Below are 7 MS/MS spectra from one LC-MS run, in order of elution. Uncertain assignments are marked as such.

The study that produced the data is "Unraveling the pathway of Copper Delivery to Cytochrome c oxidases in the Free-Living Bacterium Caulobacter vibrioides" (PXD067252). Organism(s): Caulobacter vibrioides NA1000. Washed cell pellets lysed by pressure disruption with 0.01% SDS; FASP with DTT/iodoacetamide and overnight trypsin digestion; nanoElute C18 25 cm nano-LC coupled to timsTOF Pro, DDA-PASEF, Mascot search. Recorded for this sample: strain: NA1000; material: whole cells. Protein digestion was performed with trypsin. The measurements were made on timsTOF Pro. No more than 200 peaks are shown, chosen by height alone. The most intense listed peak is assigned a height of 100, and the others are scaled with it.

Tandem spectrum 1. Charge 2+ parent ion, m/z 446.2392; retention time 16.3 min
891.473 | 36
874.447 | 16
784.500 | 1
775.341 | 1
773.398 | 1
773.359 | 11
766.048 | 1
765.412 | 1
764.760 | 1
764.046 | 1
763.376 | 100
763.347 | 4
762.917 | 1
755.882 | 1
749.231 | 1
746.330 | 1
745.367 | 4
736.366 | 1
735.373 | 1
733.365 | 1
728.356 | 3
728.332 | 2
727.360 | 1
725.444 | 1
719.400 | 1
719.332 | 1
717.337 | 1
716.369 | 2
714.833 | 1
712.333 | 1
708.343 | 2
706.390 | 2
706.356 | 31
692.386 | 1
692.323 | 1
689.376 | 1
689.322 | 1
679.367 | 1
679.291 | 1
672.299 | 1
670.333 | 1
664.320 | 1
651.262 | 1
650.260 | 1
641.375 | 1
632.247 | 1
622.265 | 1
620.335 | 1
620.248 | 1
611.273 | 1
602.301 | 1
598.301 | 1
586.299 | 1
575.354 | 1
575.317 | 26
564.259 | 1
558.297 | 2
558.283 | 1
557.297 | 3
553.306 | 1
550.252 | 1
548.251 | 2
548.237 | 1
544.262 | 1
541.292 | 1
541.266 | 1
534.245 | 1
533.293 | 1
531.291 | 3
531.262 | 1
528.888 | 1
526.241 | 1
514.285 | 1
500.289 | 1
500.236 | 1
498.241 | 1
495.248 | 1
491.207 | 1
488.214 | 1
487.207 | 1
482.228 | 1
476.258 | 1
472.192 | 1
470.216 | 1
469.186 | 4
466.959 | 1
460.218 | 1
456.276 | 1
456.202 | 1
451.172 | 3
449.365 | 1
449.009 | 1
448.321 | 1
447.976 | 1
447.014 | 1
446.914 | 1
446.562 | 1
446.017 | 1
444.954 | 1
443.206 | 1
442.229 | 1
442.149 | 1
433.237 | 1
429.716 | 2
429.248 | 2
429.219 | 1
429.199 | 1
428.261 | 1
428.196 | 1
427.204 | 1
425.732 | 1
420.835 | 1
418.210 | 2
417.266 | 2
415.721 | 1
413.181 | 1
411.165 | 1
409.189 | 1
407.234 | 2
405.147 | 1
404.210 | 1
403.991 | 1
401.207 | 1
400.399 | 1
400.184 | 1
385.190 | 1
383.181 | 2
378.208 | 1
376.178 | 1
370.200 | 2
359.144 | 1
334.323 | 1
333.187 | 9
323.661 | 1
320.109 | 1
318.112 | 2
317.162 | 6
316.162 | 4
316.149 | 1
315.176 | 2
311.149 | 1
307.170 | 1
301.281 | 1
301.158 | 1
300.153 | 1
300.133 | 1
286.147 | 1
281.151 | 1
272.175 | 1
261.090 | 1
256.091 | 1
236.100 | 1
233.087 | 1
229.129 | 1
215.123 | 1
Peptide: KGMELSAR
Confidence in the match: 99%
Monoisotopic mass: 890.4644 Da; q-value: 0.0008; Protein match: Queuine tRNA-ribosyltransferase (tgt, Q9A7Y1); Protein's organism: Caulobacter vibrioides; Order not fixed by the main ion series: E4-L5, A7-R8
Marked peaks: y4-17(2+) 215.12, y2-17 229.13, int. ME 261.09, b3-17 300.13, y3-18 315.18, y3-17 316.16, b3 317.16, int. GME 318.11, b6(2+) 323.66, y3 333.19, b4-18 428.20, y4-18 428.26, y4-17 429.25, y5-18 557.30, y5-17 558.28, y5-18 isotope 558.30, y5 575.32, y6-17 689.32, y6 706.36, y7-18 745.37, y7 763.38, parent 891.47

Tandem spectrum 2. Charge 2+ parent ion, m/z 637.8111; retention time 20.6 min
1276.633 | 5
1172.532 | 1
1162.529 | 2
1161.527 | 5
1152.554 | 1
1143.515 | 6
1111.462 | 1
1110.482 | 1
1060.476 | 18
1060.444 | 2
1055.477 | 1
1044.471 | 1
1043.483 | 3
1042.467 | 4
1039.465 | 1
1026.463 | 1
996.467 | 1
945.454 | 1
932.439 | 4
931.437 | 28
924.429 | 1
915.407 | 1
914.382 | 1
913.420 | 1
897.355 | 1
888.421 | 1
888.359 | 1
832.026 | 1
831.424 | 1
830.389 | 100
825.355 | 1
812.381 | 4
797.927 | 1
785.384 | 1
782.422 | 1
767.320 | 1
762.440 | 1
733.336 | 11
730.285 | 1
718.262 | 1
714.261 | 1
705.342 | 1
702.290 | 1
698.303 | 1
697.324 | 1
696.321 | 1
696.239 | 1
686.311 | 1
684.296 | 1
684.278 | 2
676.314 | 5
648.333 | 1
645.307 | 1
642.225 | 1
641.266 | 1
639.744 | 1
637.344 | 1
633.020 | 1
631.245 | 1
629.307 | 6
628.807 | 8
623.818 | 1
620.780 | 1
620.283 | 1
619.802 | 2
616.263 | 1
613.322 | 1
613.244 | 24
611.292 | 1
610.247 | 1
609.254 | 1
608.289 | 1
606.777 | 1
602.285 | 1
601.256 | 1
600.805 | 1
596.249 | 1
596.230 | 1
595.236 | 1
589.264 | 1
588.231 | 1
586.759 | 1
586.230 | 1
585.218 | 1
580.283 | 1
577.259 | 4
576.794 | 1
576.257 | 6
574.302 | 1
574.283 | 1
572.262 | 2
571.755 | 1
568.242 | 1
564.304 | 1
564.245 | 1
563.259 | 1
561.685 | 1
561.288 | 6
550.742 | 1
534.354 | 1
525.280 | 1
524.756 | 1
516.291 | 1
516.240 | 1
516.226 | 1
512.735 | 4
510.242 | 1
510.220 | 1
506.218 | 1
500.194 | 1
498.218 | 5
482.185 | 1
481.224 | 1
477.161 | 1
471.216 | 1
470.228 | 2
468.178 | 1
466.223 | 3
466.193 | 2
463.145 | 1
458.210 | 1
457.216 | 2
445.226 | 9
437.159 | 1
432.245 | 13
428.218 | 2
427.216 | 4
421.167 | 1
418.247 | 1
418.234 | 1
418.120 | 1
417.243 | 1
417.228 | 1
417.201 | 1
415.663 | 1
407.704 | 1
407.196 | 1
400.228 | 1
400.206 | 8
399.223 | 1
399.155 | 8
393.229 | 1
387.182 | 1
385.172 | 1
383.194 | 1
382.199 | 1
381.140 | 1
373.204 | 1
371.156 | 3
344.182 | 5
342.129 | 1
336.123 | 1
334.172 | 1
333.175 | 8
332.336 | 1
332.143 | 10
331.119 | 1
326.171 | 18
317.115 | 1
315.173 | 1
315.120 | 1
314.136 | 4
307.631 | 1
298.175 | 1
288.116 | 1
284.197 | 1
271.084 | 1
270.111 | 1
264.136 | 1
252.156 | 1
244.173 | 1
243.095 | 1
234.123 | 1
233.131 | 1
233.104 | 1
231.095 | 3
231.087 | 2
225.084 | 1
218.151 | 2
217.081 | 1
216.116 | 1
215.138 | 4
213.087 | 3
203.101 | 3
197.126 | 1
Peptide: LTETPGDEVDAK
Confidence in the match: 99%
Monoisotopic mass: 1273.6038 Da; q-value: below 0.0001; Protein match: Xaa-pro dipeptidyl-peptidase (CCNA_02237, A0A0H3CBJ5); Protein's organism: Caulobacter vibrioides; Order not fixed by the main ion series: A11-K12
Marked peaks: b2-18 197.13, int. TE-28 203.10, int. TE-18 213.09, b2 215.14, y2 218.15, int. TE 231.10, int. TET-18 314.14, b3-18 326.17, int. TET 332.14, y3 333.18, b3 344.18, int. TPGD 371.16, int. ETPG 385.17, b4-18 427.22, b4-18 isotope 428.22, y4 432.25, b4 445.23, y9-18(2+) 457.22, y9(2+) 466.22, int. PGDEV 498.22, y5 561.29, y11-18(2+) 572.26, int. PGDEVD 613.24, parent-18(2+) 628.81, parent-18(2+) isotope 629.31, y6 676.31, b7-18 696.32, y7 733.34, y8-18 812.38, b8-18 825.36, y8 830.39, y9-18 913.42, b9-18 924.43, y9 931.44, y9 isotope 932.44, b10-18 1039.47, y10-18 1042.47, y10 1060.48, y11-18 1143.52, y11 1161.53, y11 isotope 1162.53

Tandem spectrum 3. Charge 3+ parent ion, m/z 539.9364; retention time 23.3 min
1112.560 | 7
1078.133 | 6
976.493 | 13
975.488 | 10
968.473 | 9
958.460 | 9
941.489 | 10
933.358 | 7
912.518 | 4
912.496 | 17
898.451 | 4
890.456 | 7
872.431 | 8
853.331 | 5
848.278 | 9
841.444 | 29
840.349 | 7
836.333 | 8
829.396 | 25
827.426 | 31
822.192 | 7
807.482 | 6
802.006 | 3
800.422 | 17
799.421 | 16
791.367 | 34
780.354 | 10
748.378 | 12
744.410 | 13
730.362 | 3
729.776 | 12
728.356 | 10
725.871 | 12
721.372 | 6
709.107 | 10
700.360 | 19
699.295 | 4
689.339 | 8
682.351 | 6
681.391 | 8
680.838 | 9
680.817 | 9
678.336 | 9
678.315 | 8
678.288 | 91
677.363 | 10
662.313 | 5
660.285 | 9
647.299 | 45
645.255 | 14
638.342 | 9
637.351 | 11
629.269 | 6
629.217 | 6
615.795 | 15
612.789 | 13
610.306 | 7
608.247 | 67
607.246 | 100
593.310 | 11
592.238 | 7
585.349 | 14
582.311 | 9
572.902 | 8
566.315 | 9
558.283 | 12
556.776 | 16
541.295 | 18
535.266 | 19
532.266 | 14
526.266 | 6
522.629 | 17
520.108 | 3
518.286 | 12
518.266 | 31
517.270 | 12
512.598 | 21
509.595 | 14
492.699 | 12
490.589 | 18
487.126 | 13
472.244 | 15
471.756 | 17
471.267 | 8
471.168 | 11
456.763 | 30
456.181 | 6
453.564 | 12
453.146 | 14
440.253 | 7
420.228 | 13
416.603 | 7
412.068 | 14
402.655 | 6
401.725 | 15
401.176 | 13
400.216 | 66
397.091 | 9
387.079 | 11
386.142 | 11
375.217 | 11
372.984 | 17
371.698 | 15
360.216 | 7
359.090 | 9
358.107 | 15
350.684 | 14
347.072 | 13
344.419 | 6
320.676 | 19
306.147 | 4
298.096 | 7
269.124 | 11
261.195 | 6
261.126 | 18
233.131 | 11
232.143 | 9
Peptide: RPKDC[+57.0215]AVIAEMDGR
Confidence in the match: 90%
Monoisotopic mass: 1616.7763 Da; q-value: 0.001; Protein match: DNA-directed RNA polymerase subunit beta' (rpoC, Q9AAU1); Protein's organism: Caulobacter vibrioides; Order not fixed by the main ion series: R1-A6, E10-D12, G13-R14
Marked peaks: y2 232.14, y9-18(2+) 472.24, y5 607.25, y5 isotope 608.25, y6-18 660.29, y6 678.29, a6 700.36, b6 728.36, y7 791.37, b7 827.43, y8-18 872.43, y8 890.46

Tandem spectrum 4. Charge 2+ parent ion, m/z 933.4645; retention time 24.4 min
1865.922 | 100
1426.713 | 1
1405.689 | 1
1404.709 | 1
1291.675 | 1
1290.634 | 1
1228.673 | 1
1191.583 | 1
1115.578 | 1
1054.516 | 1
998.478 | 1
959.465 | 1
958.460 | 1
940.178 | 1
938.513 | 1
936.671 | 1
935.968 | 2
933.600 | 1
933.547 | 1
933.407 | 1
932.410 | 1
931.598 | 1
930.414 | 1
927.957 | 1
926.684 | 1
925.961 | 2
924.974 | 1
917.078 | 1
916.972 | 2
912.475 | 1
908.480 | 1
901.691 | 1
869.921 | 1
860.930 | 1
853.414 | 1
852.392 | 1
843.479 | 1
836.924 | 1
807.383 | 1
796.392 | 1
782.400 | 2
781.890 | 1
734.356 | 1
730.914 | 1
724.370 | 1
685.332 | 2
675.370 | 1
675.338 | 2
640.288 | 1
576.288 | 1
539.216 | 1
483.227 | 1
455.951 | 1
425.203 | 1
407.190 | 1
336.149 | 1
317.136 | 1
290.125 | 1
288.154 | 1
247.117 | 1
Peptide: GHSAASQIRPGEVNWEK
Confidence in the match: 60%
Close rivals: something unlisted, probability 40%
Marked peaks: y4 576.29, y5 675.34, b8-18 734.36, b9 908.48, y8 958.46, b12 1191.58, b13 1290.63, b14 1404.71, parent 1865.92

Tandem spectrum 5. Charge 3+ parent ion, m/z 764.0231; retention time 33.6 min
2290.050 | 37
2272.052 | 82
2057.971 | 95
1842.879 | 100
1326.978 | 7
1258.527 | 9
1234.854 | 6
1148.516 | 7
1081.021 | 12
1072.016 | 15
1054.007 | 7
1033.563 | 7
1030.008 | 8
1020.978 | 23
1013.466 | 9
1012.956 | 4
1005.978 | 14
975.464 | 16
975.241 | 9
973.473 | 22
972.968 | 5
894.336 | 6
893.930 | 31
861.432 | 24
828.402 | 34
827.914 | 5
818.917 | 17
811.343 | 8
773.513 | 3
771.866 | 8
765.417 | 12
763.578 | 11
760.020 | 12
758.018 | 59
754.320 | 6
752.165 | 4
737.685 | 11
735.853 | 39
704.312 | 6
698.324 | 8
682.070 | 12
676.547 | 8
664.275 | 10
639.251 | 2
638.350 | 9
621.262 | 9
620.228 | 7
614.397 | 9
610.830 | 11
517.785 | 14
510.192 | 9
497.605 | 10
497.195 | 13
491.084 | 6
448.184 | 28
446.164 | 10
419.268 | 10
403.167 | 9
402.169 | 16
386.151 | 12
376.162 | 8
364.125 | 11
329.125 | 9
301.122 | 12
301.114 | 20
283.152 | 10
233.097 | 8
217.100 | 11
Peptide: MTNTGMLAGEHDPQEM[+15.9949]IASLK
Confidence in the match: 90%
Monoisotopic mass: 2289.0439 Da; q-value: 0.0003; Protein match: Zn-dependent protease TldD (CCNA_03522, A0A0H3CDI5); Protein's organism: Caulobacter vibrioides; Order not fixed by the main ion series: M1-T2, N3-T4, G5-M6, L7-A8, G9-D12, P13-K21
Marked peaks: b2 233.10, b4 448.18, y13(2+) 735.85, parent-18(3+) 758.02, y15(2+) 827.91, y19-17(2+) 1020.98, b12 1258.53, y17 1842.88, y19 2057.97

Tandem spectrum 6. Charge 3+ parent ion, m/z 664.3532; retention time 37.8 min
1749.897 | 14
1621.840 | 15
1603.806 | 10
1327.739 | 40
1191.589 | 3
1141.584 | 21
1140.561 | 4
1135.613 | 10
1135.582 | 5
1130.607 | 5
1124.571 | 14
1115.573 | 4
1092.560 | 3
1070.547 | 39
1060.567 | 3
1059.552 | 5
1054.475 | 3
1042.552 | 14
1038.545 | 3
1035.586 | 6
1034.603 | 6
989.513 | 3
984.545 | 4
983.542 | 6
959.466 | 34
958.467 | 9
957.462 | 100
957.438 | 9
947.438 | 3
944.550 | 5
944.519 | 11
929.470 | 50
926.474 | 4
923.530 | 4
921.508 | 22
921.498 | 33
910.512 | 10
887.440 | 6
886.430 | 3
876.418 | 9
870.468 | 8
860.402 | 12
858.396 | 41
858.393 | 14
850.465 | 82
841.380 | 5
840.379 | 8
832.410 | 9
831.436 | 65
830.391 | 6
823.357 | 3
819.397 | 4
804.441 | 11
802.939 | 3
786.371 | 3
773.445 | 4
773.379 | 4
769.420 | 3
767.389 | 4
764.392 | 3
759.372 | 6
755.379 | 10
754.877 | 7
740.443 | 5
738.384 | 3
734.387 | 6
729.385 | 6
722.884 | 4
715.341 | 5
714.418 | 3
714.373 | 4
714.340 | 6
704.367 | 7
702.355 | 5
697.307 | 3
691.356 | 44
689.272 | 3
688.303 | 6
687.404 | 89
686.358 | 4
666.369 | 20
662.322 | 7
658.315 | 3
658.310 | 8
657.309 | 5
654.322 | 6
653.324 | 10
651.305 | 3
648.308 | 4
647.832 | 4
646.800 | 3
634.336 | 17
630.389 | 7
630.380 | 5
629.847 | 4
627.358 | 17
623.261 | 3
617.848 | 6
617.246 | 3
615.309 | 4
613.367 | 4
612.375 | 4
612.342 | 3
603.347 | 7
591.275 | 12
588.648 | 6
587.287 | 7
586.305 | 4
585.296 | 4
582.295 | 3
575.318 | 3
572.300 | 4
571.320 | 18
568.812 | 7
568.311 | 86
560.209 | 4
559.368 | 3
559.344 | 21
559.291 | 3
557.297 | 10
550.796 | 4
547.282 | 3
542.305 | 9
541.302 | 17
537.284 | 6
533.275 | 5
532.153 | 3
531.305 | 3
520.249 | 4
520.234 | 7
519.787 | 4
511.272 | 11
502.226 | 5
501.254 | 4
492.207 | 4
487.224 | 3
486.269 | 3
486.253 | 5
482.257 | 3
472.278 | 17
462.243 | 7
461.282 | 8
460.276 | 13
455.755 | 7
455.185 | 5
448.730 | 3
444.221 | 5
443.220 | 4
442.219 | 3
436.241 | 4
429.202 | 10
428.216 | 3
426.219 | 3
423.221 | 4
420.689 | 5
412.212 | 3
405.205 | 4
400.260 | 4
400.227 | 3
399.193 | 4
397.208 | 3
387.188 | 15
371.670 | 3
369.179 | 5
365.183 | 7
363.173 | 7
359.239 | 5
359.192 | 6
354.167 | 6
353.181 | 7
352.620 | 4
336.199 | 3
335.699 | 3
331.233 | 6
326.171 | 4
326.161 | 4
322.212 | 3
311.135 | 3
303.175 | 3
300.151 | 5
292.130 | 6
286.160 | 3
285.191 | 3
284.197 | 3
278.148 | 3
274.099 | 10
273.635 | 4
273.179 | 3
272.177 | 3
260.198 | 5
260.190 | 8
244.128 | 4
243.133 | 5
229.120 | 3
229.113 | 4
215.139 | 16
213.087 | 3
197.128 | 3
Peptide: AEDRIESGVIAYGAVEALK
Confidence in the match: 99%
Monoisotopic mass: 1990.0371 Da; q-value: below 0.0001; Protein match: Cytochrome bd-type quinol oxidase, subunit 1 cydA (cydA, A0A0H3C6B6); Protein's organism: Caulobacter vibrioides; Order not fixed by the main ion series: A1-I5, S7-G8, L18-K19
Marked peaks: int. SGV 244.13, y2 260.20, int. VIA 284.20, int. AYG 292.13, y3 331.23, int. IESG 387.19, b4-17 455.19, y4 460.28, y4 isotope 461.28, int. RIES 486.27, y5 559.34, b5 585.30, y6-18 612.38, y6 630.38, y7 687.40, b6-17 697.31, b6 714.34, b6 isotope 715.34, b8-18 840.38, b8-18 isotope 841.38, y8 850.47, b8 858.40, y9 921.51, a9 929.47, b9 957.46, b9 isotope 958.47, a10 1042.55, b10 1070.55, b11 1141.58
Likely also present: EIELADKFENLGAQM[+15.9949]IR/3 at m/z 665.01, with b2 243.13, y5 634.34, y6 691.36, y7 804.44, y14 1621.84

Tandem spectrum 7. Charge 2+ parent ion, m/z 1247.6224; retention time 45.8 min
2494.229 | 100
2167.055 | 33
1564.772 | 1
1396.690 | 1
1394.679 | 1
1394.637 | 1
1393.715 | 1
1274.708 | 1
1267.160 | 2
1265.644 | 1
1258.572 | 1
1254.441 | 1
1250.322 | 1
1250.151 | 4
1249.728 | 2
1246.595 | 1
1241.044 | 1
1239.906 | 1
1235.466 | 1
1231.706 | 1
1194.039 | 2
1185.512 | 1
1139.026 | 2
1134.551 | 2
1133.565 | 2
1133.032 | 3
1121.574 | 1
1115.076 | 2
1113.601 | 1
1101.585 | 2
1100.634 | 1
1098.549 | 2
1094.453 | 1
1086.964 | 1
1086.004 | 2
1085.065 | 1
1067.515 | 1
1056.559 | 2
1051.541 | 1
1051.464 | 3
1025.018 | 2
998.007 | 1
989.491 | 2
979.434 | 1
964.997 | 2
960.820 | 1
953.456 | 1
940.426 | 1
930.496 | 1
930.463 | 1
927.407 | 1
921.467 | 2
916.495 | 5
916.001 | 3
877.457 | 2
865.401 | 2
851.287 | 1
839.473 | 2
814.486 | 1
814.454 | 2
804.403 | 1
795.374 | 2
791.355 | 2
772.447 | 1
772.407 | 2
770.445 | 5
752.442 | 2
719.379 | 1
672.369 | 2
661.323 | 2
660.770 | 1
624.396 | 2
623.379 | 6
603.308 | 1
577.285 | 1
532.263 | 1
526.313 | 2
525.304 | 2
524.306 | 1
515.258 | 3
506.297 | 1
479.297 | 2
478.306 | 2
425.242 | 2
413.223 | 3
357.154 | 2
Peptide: EVVPVVFC[+57.0215]GLFPVDAADFEDLR
Confidence in the match: 99%
Monoisotopic mass: 2493.2250 Da; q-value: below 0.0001; Protein match: Elongation factor 4 (lepA, B8H2Z7); Protein's organism: Caulobacter vibrioides; Order not fixed by the main ion series: E1-V2, G9-L10, F11-V13, D14-A15, A16-F18, E19-R22
Marked peaks: b4 425.24, b5-18 506.30, b5 524.31, y4 532.26, b6 623.38, y5-18 661.32, b7-18 752.44, b7 770.45, y7 865.40, b8 930.46, y9 1051.46, y20(2+) 1133.57, y12 1394.64, y14 1564.77, y19 2167.06, parent 2494.23